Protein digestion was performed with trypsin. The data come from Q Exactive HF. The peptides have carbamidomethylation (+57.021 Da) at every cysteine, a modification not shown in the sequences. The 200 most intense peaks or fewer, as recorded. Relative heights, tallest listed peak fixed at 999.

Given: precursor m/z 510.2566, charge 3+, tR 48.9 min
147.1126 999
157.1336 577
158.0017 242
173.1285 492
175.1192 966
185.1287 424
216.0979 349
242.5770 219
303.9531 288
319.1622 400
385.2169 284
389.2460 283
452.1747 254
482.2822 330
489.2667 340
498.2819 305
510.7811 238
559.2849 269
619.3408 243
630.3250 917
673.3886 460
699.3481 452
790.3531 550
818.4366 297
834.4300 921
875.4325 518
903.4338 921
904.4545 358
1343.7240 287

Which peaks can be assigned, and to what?
147.11,y1 +K
319.16,y3 +GD
489.27,y5 +AV
385.22,b3 +RLD
559.28,b5 +SS
630.33,b6 +A
790.35,b7 +C
903.43,b8 +L

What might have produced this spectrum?
RLDSSACLHAVGDK
Match confidence: very high